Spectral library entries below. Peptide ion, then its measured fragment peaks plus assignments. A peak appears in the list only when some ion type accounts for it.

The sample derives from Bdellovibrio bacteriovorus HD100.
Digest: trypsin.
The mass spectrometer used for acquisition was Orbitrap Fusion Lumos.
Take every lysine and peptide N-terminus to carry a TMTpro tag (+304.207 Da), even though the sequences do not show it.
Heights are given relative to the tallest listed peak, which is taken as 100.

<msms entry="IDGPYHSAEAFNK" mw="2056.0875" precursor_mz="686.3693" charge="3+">
<mz>850.462 110.071 533.325 590.346 565.362 822.467 712.430 494.264 537.780 528.774 783.467 451.319 637.819 564.293 1070.579 983.547 912.510 418.298 673.840 305.214 673.338 225.098 680.700 390.302 425.176 987.520 1053.559 762.892 754.385 894.502 753.887 1207.640 820.405 278.124 288.119 296.136 207.087</mz>
<intensity>100 77 63 53 45 44 42 41 40 33 31 31 30 26 22 21 18 17 17 15 13 10 10 7 5 5 4 4 3 3 3 3 3 2 2 2 2</intensity>
<ann>"b5" "Imm-H" "b2" "b3" "y2" "a5" "y3" "b6^2+" "b7^2+" "b7-H2O^2+" "y4" "y1" "b9^2+" "b8-H2O^2+" "y7" "y6" "y5" "b1" "b10^2+ 13C" "whole tag" "b10^2+" "HS internal" "p-NH3^3+" "a1" "HSAE internal" "b6" "y7-NH3" "y11^2+" "y11-NH3^2+" "y5-H2O" "y11-H2O^2+" "y8" "y12^2+" "HSA-H2O internal" "SAE internal" "HSA internal" "HS-H2O internal"</ann>
</msms>
Posterior probability: 99%

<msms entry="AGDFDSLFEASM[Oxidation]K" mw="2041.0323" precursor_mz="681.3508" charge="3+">
<mz>897.424 879.414 451.319 548.298 1010.508 810.393 120.080 685.386 621.387 692.424 756.422 695.366 277.117 992.498 598.354 534.356 885.464 982.512 821.462 343.197 305.213 376.250 311.197 348.188 267.681 299.681 1157.578 249.123 968.533 867.453 1032.534 369.710 1286.621 263.102 334.191 738.412 378.715 1129.581 667.374</mz>
<intensity>100 80 63 61 55 51 44 39 38 33 28 23 23 21 19 19 14 13 12 12 12 11 11 11 10 10 10 9 8 8 5 5 5 5 4 4 4 3 3</intensity>
<ann>"b6" "b6-H2O" "y1" "b3" "b7" "b5" "Imm-F" "y3" "y3-CH4SO" "y4-CH4SO" "y4" "b4" "FE internal" "b7-H2O" "y2" "y2-CH4SO" "y5" "a7" "y5-CH4SO" "y3^2+" "whole tag" "b1" "y3-CH4SO^2+" "SLF internal" "y2-CH4SO^2+" "y2^2+" "b8" "FE-CO internal" "y6-CH4SO" "y5-H2O" "y6" "y4-H2O^2+" "b9" "DF internal" "y3-H2O^2+" "y4-H2O" "y4^2+" "a8" "y3-H2O"</ann>
</msms>
Posterior probability: 99%

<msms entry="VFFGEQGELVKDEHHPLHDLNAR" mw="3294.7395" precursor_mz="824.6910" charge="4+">
<mz>935.504 404.282 979.544 473.283 551.349 305.215 1044.068 725.369 742.067 698.420 884.484 588.309 755.442 1198.614 1142.610 1072.570 1112.602 787.756 536.784 527.781 363.188 993.036 1339.670 1338.672</mz>
<intensity>100 18 18 17 15 14 14 13 13 13 12 11 10 10 10 9 8 8 7 7 6 6 5 5</intensity>
<ann>"y8" "b1" "b12^2+" "y4" "b2" "whole tag" "b13^2+" "y6" "b14^3+" "b3" "b5" "y5" "b4" "b8" "y17^2+" "y9" "b14^2+" "b15^3+" "y9^2+" "y9-H2O^2+" "y6^2+" "y14^2+" "y11 13C" "y11"</ann>
</msms>
Posterior probability: 99%

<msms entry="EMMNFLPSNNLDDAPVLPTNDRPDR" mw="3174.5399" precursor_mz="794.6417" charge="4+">
<mz>810.380 1053.511 675.858 957.447 120.080 565.297 696.336 733.372 640.340 1045.001 1070.531 790.885 929.452 953.446 175.119 1004.985 434.256 847.427 782.385 543.298 413.177 961.469 1044.506 525.288 485.737 1350.710 702.677 904.446 387.197 1262.650 970.467 526.258 641.288 996.478 246.090 369.188 666.854 299.134 1110.055 1333.694 281.123 542.279 1279.680 1332.698 185.092 537.302</mz>
<intensity>100 83 57 56 43 38 29 24 22 21 21 20 16 15 15 14 13 10 9 9 8 8 8 8 8 7 7 7 7 6 6 6 6 5 5 4 4 4 3 3 3 3 3 3 3 2</intensity>
<ann>"b4" "y19^2+" "y12^2+" "b5" "Imm-F" "b2" "b3" "y13^2+" "y11^2+" "y19-NH3^2+" "b6" "y14^2+" "a5" "y8-NH3" "y1" "y18^2+" "b1" "y15^2+" "a4" "y4" "PSNN internal" "y17^2+" "y19-H2O^2+" "y4-H2O" "y8^2+" "y12" "y19^3+" "y16^2+" "y3" "y11-NH3" "y8" "PSNNL internal" "PSNNLD internal" "y18-NH3^2+" "MN internal" "y3-H2O" "y12-H2O^2+" "PSN internal" "y20^2+" "y12-NH3" "PSN-H2O internal" "y9^2+" "y11" "y12-H2O" "PS internal" "a2"</ann>
</msms>
Posterior probability: 99%

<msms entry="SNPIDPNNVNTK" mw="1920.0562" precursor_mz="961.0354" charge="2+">
<mz>831.452 1090.616 506.289 666.409 952.520 392.246 451.319 552.366 716.425 1205.640 1415.781 1073.593 688.430 879.522 603.341 765.480 478.294 305.213 1255.657 1156.587 488.277 1072.604 326.145 1042.549 993.567 708.395 952.026 813.440 545.810 814.427 1188.622 326.171 1369.700 649.385 425.213 1529.823 364.252</mz>
<intensity>100 91 43 30 22 20 19 18 18 17 15 12 11 10 10 10 8 7 6 5 5 4 4 4 4 4 4 3 3 3 3 3 3 3 2 2 2</intensity>
<ann>"b5" "y7" "b2" "y3" "p-NH3^2+" "b1" "y1" "y2" "b4" "y8" "y10" "y7-NH3" "a4" "y5" "b3" "y4" "a2" "whole tag" "b9" "b8" "b2-H2O" "y7-H2O" "PNN internal" "b7" "y6" "y10^2+" "p-H2O^2+" "b5-H2O" "y7^2+" "b5-NH3" "y8-NH3" "PID internal" "b10" "y3-NH3" "PNNV internal" "y11" "a1"</ann>
</msms>
Posterior probability: 99%

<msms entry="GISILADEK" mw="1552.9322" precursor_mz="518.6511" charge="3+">
<mz>562.351 675.435 451.320 544.340 695.387 580.362 766.424 475.319 657.423 305.213 647.443 788.519 362.235 281.679 748.418 677.376 879.510</mz>
<intensity>100 85 54 42 31 29 24 22 20 16 15 11 7 5 5 5 3</intensity>
<ann>"b3" "b4" "y1" "b3-H2O" "y3" "y2" "y4" "b2" "b4-H2O" "whole tag" "a4" "b5" "b1" "y2-H2O^2+" "y4-H2O" "y3-H2O" "y5"</ann>
</msms>
Posterior probability: 99%